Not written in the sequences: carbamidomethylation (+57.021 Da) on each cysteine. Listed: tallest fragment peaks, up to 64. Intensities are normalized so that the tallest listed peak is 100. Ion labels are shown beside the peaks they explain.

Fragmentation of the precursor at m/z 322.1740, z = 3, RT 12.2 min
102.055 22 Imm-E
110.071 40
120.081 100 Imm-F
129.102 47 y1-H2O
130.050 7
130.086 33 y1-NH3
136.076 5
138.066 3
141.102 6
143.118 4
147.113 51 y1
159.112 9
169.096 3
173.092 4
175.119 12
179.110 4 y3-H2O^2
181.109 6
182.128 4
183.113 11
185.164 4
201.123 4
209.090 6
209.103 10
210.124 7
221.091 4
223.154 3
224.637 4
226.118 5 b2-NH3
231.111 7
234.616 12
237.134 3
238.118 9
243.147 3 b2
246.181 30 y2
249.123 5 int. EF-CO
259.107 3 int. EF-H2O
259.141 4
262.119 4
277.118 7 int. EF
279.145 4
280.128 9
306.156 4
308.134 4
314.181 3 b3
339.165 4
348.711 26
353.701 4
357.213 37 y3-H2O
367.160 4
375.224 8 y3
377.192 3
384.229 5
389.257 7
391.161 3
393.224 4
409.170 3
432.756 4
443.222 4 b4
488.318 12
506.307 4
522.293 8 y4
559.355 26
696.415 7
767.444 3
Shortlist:
1) NKAEFEVK | very strong
Modifications: none; Molecular formula: C43H69N11O14; Mass error: -2.5 ppm; Share of listed intensity explained: 52%; Cleavages seen: 6 of 7; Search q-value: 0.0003; Source protein: Complement C5 isoform X1 (c5, A0A1S3PRG9)

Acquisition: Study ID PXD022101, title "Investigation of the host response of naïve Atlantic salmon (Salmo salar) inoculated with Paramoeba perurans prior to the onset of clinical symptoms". Sample: Salmo salar. The sample: material: blood serum. Protease for the digest: trypsin. Mass spectrometer Q Exactive, fragmentation HCD.